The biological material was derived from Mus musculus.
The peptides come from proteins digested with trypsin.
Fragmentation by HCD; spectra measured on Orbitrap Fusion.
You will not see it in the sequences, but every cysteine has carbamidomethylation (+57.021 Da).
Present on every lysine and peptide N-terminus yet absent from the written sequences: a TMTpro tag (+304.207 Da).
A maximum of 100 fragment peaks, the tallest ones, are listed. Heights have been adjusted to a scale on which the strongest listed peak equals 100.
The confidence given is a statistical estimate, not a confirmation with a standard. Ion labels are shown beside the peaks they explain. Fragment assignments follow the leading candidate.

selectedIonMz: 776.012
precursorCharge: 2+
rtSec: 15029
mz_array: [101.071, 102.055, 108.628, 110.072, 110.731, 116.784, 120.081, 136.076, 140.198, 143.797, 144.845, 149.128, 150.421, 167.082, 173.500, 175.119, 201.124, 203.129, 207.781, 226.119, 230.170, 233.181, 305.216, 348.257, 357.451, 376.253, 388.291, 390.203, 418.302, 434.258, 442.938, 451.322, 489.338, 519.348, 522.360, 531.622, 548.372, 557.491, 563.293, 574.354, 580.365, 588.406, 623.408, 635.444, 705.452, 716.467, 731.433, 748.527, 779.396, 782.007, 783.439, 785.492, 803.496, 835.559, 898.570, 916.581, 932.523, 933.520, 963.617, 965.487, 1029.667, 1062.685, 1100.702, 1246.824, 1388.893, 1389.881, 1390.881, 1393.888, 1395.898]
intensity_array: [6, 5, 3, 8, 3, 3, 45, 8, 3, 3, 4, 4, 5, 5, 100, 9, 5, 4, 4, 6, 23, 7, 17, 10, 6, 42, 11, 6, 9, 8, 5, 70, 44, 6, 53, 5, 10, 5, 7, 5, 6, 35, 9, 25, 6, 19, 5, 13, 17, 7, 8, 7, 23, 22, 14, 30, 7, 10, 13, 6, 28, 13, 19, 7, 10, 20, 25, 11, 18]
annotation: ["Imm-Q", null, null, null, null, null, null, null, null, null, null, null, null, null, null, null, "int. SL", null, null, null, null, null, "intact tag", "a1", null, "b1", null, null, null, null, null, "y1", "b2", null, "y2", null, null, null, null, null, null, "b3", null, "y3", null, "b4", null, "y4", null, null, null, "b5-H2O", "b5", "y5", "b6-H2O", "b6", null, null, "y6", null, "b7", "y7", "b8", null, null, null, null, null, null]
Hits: {"ALVQSLLAK": "confident, 99%"}
Mods: only the fixed ones; Calculated monoisotopic mass: 1550.0053 Da; Protein match: ADP-ribosylhydrolase ARH3 (Adprs, Q8CG72); Measured neutral mass: 1550.009 Da; Residues the ladder does not order: none